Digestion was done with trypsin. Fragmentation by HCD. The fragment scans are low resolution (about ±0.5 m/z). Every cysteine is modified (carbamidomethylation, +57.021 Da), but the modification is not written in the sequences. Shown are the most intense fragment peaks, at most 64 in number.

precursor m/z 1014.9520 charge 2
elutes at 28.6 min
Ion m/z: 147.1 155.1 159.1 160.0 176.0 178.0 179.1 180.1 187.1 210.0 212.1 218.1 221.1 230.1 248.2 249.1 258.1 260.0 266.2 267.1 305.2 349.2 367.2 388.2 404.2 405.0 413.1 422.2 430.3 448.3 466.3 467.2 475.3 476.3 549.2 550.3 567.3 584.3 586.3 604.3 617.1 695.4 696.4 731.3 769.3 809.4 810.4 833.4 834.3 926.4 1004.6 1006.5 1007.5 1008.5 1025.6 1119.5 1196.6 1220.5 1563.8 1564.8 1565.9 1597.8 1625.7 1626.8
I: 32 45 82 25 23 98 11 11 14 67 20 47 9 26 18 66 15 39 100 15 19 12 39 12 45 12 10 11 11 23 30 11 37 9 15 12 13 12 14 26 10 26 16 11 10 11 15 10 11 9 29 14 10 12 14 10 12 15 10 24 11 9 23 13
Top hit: HQTVTQNTN(deam)GNNDEAWAK
Confidence: 98%
PTMs: deamidation on N9; Formula: C83H125N27O33; Calculated mass: 2027.8933 Da; Error: -1.9 ppm; Share of listed intensity explained: 55%; Measured neutral mass: 2027.889 Da
Assigned peaks: [(147.1, "y1"), (159.1, "imm(W)"), (218.1, "y2"), (248.2, "b2-H2O"), (249.1, "b2-NH3"), (266.2, "b2"), (349.2, "b3-H2O"), (367.2, "b3"), (404.2, "y3"), (448.3, "b4-H2O"), (466.3, "b4"), (467.2, "b4 iso1"), (475.3, "y4"), (476.3, "y4 iso1"), (549.2, "b5-H2O"), (567.3, "b5"), (586.3, "y5-H2O"), (604.3, "y5"), (695.4, "b6"), (809.4, "b7"), (833.4, "y7"), (1004.6, "y9"), (1008.5, "b9-NH3"), (1025.6, "b9"), (1119.5, "y10"), (1196.6, "b11"), (1220.5, "y11"), (1563.8, "y14"), (1625.7, "b15"), (1626.8, "b15 iso1")]